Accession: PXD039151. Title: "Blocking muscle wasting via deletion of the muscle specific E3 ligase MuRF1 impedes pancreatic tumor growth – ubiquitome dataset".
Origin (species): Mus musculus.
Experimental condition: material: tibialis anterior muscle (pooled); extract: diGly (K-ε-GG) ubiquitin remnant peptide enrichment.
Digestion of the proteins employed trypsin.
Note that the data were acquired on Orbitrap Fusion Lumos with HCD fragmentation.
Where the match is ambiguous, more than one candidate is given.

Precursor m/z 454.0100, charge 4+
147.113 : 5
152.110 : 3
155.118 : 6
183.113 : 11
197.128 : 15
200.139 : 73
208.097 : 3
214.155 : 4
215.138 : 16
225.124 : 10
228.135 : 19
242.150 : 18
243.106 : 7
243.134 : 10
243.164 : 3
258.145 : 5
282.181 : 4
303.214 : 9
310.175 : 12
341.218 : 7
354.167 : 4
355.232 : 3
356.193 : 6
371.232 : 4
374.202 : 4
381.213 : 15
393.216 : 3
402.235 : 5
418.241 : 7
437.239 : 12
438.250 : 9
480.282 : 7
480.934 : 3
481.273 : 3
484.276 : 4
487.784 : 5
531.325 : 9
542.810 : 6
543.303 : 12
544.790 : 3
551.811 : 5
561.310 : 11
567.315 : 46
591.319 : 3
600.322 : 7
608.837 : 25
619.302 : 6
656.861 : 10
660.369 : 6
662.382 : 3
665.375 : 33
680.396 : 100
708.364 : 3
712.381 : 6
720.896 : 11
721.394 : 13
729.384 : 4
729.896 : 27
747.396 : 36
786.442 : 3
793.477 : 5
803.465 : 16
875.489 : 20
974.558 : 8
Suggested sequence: IQLELNQVKSEIDRK (prob. 99%)
Molecular formula: C78H137N23O26
Calculated monoisotopic mass: 1812.0105 Da
Intensity explained: 64%
Cleavages seen: 14 of 14
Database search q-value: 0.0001
Annotation: {"147.113": "y1", "152.110": "y2++", "200.139": "int(LN-CO)", "214.155": "a2", "215.138": "int(LE-CO)", "225.124": "b2-NH3", "228.135": "int(LN)", "242.150": "b2", "243.106": "int(NQ)", "243.134": "int(LE)", "303.214": "y2", "355.232": "b3", "356.193": "int(LNQ)", "374.202": "y6++", "418.241": "y3", "438.250": "y7++", "484.276": "b4", "487.784": "y8++", "531.325": "y4", "542.810": "y9-H2O++", "543.303": "y9-NH3++", "551.811": "y9++", "567.315": "y14+++", "600.322": "y10-NH3++", "608.837": "y10++", "656.861": "y11-NH3++", "660.369": "y5", "665.375": "y11++", "720.896": "y12-H2O++", "721.394": "y12-NH3++", "729.384": "y6-H2O", "729.896": "y12++", "747.396": "y6", "786.442": "y13++", "875.489": "y7", "974.558": "y8"}